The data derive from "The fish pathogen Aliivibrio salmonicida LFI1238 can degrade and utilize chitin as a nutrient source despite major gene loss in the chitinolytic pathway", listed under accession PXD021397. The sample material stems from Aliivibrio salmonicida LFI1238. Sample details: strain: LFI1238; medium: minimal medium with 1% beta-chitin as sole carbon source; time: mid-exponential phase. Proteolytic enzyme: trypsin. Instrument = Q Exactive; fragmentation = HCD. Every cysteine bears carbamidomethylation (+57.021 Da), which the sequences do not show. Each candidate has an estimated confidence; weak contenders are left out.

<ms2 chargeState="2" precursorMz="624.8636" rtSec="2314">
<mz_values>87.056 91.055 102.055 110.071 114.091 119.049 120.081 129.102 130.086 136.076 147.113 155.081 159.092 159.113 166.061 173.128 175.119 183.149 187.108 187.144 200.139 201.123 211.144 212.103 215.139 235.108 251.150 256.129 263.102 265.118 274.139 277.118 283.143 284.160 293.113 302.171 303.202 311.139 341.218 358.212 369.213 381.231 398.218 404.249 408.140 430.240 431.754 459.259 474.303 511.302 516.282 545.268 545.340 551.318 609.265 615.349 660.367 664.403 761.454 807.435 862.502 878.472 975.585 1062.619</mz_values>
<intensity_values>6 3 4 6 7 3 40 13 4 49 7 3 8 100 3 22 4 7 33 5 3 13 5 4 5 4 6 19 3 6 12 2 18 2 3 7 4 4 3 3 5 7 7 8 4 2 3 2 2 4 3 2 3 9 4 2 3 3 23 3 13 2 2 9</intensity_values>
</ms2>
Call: SVSITPIFTGVK
Est. probability: 0.99
Modified residues: none
Bonds covered: 9 of 11
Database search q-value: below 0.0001
Source protein: Flp pilus assembly protein (rcpC, B6EQZ2)
Position in protein: 166-177
Neutral mass: 1247.713 Da
Ions assigned:
ion	m/z
a2	159.113
Imm-F	120.081
b2	187.108
y7	761.454
int. SI-CO	173.128
b3-H2O	256.129
y1-H2O	129.102
y8	862.502
int. SI	201.123
b3	274.139
y10	1062.619
y5	551.318
y4	404.249
y7^2	381.231
int. SIT	302.171
y1	147.113
int. PI-CO	183.149
int. IT	215.139
int. PI	211.144
int. IT-CO	187.144
b4-H2O	369.213
y1-NH3	130.086
y3	303.202
int. PIFTG	516.282
y8^2	431.754
y6	664.403
int. PIF	358.212
int. TPIF	459.259
y9	975.585
int. SIT-H2O	284.160
int. PIFTGV	615.349